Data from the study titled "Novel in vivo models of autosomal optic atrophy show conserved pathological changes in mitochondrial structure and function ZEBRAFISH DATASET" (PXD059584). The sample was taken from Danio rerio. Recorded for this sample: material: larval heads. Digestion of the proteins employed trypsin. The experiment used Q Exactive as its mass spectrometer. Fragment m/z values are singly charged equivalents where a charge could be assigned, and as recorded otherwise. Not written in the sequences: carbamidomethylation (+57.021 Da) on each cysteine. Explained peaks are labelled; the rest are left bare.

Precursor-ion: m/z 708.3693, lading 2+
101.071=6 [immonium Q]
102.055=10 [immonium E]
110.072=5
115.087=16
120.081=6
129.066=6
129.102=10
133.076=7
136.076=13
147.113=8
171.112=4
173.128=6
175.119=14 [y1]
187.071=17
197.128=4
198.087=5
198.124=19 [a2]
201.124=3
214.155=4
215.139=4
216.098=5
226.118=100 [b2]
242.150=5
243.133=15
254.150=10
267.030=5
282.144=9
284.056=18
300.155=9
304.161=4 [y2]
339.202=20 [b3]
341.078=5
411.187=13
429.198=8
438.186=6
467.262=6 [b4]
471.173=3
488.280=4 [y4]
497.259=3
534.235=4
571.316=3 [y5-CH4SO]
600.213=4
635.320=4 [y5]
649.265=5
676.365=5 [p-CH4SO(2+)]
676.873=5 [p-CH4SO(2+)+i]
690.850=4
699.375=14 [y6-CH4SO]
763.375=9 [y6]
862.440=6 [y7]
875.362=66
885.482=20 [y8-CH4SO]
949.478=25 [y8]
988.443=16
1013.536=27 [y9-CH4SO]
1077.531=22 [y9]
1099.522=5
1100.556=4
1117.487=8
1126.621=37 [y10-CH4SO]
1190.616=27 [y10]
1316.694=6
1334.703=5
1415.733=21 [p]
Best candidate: PQIQSVQM[+15.9949]AIER
Match confidence: 99%
Modifications: oxidation on M8
Molecular formula: C59H102N18O20S
Monoisotopic mass: 1414.7238 Da
Mass error: +0.1 ppm
Share of listed intensity explained: 53%
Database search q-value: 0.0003